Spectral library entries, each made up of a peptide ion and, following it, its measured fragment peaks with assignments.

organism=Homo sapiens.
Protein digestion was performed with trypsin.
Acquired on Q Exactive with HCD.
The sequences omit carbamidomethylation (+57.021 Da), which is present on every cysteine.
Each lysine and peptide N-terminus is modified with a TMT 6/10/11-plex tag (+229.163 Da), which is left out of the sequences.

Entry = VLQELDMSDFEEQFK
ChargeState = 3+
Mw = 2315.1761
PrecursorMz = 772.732
m/z;Abund (%);Annotation
120.081;48;immonium F
136.076;4;
171.076;4;
173.149;2;
175.119;3;
176.160;2;
188.160;3;
203.066;2;int(SD)
213.087;2;
215.139;2;int(EL-CO)
219.080;11;int(MS)
225.123;3;int(EL-H2O)
229.118;8;int(LD)
229.167;2;
230.170;55;intact tag
230.182;2;
231.098;2;int(EE-CO)
231.113;5;
235.108;12;int(DF-CO)
240.098;9;int(QE-H2O)
241.082;10;int(EE-H2O)
242.150;3;int(LQ)
243.134;2;int(EL)
247.075;6;int(DM)
248.181;4;
249.123;6;int(FE-CO)
258.108;4;int(QE)
259.093;8;int(EE)
263.103;5;int(DF)
277.118;14;int(FE)
285.695;4;
301.244;10;a1
316.097;8;int(DMS-H2O)
317.200;5;
329.239;28;b1
334.107;5;int(DMS)
340.151;3;int(ELD-H2O)
343.255;4;
350.215;4;
354.165;2;
358.161;3;int(ELD)
369.141;4;
371.193;2;int(LQE)
375.274;4;
376.276;80;y1
406.757;3;
422.206;3;
431.123;3;
433.297;11;
442.323;28;b2
449.133;3;int(DMSD)
459.350;3;
463.308;4;
464.270;2;
487.754;3;
522.342;3;
523.272;4;
523.345;77;y2
530.312;3;
542.386;5;a3
544.291;5;
547.341;16;
570.382;42;b3
621.814;2;
633.390;4;y3-H2O
634.377;19;y3-NH3
651.403;31;y3
660.426;5;
671.428;6;a4
682.397;5;b4-NH3
698.420;4;
699.424;69;b4
714.364;3;
732.370;2;
745.411;2;
762.443;5;
780.445;27;y4
784.512;5;a5
812.508;29;b5
861.417;13;
891.480;6;y5-H2O
909.486;18;y5
926.529;5;
927.536;100;b6
974.499;3;
1045.539;5;
1056.552;6;y6
1058.578;17;b7
1116.576;4;
1145.608;4;b8
1171.582;3;y7
1201.697;4;
1242.621;6;b9-H2O
1245.622;2;
1258.617;4;y8
1259.629;4;y8 isotope
1260.633;35;b9
1384.814;2;
1385.809;3;
1386.816;3;
Certainty: 0.99

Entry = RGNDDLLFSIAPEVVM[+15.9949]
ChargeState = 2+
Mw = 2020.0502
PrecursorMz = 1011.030
m/z;Abund (%);Annotation
120.081;12;immonium F
138.055;3;
141.102;3;int(AP-CO)
166.053;63;y1
169.097;10;int(AP)
171.149;7;int(VV-CO)
175.119;3;
183.112;3;
199.108;25;int(PE-CO)
199.144;6;int(VV)
201.123;19;y2-CH4SO
227.102;100;int(PE)
229.118;8;int(DL)
230.170;23;intact tag
248.180;7;
265.121;54;y2
296.124;3;
298.139;23;int(APE)
298.176;10;
326.170;85;int(PEV)
336.684;7;
344.249;9;
364.189;9;y3
369.213;10;int(SIAP)
376.275;9;
386.271;3;b1
394.198;46;
397.208;16;int(APEV)
397.244;13;
425.238;26;int(PEVV)
450.740;20;
457.298;7;
468.280;6;
490.318;5;
493.284;3;
496.275;6;
507.282;44;
526.286;8;y5-CH4SO
557.334;3;b3
566.817;11;
570.380;6;
574.360;6;
575.345;6;
580.815;32;b8++
590.285;28;y5
600.376;3;
609.325;3;
610.334;10;
614.825;5;
615.326;61;b9-H2O++
623.830;3;
624.331;84;b9++
655.334;7;b4-NH3
657.874;3;
666.876;11;
671.867;32;b10-H2O++
672.362;50;b4
680.374;3;
680.874;24;b10++
683.466;20;
716.392;58;b11++
770.362;20;b5-NH3
786.385;3;
787.388;60;b5
815.442;3;
829.439;34;b13++
878.972;3;b14++
883.449;7;b6-NH3
900.470;14;b6
985.564;12;a7
996.528;11;b7-NH3
1013.557;25;b7
1115.607;3;
1132.630;15;a8
1143.603;6;b8-NH3
1160.621;13;b8
1202.635;3;
1212.615;8;
1217.642;3;
1219.662;13;a9
1229.646;26;b9-H2O
1230.631;11;b9-NH3
1246.650;3;
1247.655;35;b9
1281.740;3;
1314.738;7;
1315.714;3;
1325.707;6;
1332.744;56;a10
1343.713;5;b10-NH3
1359.746;7;
1360.742;26;b10
1387.791;6;
1403.781;55;a11
1414.750;8;b11-NH3
1431.778;52;b11
1629.876;15;a13
1657.869;21;b13
1693.996;3;
1728.950;6;
Certainty: 0.99

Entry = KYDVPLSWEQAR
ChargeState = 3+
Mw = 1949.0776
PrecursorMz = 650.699
m/z;Abund (%);Annotation
120.081;4;
136.076;9;immonium Y
158.092;5;y1-NH3
159.092;10;immonium W
167.081;1;
173.150;2;
175.119;20;y1
176.160;2;
183.149;5;int(PL-CO)
186.124;1;
186.154;1;
188.160;2;
211.144;1;int(PL)
229.130;2;y2-NH3
229.167;1;
230.170;36;intact tag
240.098;1;
246.123;2;int(SW-CO)
247.108;1;
247.197;1;
248.181;14;
274.119;2;int(SW)
280.220;6;
288.203;1;
294.218;4;b1++
298.176;2;int(PLS)
311.137;1;
331.218;1;
343.254;2;
357.187;1;y3-NH3
359.028;1;
361.752;4;
374.214;7;y3
375.750;2;b2++
376.275;15;
397.270;7;
431.305;1;
432.763;9;
433.263;100;b3++
433.295;3;
447.311;3;
451.265;1;
454.264;1;
456.338;2;
457.259;4;
468.797;2;
482.296;2;
482.797;10;b4++
494.258;1;
503.256;1;y4
519.810;3;
528.824;1;
531.322;6;b5++
536.513;1;
543.371;7;
560.396;2;
573.869;2;
587.429;1;b1
587.865;10;b6++
619.378;7;
622.379;2;b7-H2O++
622.877;2;b7-H2O++ isotope
625.345;1;
631.382;10;b7++
636.697;2;
641.884;4;
666.826;2;
686.382;1;
689.340;4;y5
707.393;4;
708.392;5;
711.401;6;
716.412;2;
760.381;1;
765.542;1;
776.370;14;y6
788.942;2;b9++
812.561;1;
865.443;2;
865.520;14;b3
874.428;2;
887.977;1;
889.456;6;y7
896.484;5;
896.983;10;
936.599;2;a4
964.589;2;b4
986.507;28;y8
1061.646;1;b5
1085.570;18;y9
1124.677;1;
1142.662;2;
1143.665;4;
1145.665;2;
1200.609;1;y10
1317.919;1;
1363.666;2;y11
1496.705;1;
1634.839;2;
1944.156;1;
Certainty: 0.99

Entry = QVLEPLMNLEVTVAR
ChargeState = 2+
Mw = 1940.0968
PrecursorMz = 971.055
m/z;Abund (%);Annotation
120.081;24;
121.040;2;
122.140;2;
133.035;2;
136.076;5;
138.055;9;
140.287;2;
144.980;3;
147.936;3;
155.081;4;
157.133;3;
168.951;3;
169.097;3;
171.076;3;
173.092;5;
173.150;5;
175.113;4;
175.119;38;y1
176.159;6;
183.113;3;
183.149;5;
185.092;5;
186.087;5;
186.153;3;
188.160;4;
189.134;3;
189.860;3;
191.031;3;
197.556;4;
201.087;6;
202.647;3;
212.759;3;
213.087;5;
216.833;3;
217.081;3;
225.697;3;
227.103;4;
230.170;100;intact tag
234.098;3;
240.707;4;
241.081;4;
242.149;7;
246.156;6;y2
247.197;5;
248.180;29;
258.109;4;
261.161;4;
273.212;7;
284.123;5;
301.208;6;
306.738;4;
311.132;4;
330.233;14;a1
343.254;10;
344.213;17;
358.228;43;b1
376.274;34;
392.294;4;
411.222;4;
414.291;4;
429.302;17;a2
446.888;4;
457.296;60;b2
458.277;6;
470.253;5;
473.327;20;
489.359;5;
492.690;4;
497.181;5;
506.806;9;
515.298;5;
530.347;12;
545.338;7;y5
570.380;56;b3
597.349;5;
623.316;4;
641.418;16;
664.387;5;
699.423;47;b4
770.461;18;
849.419;36;
867.453;4;
895.560;5;
898.519;18;
906.509;7;
909.562;9;b6
948.490;19;
1102.527;6;
1242.683;52;y11
1345.176;7;
1371.727;10;y12
1440.807;6;
1447.752;6;
1484.810;19;y13
1583.877;14;y14
1624.778;6;
1693.947;8;
1783.973;23;
1786.963;8;
Certainty: 0.99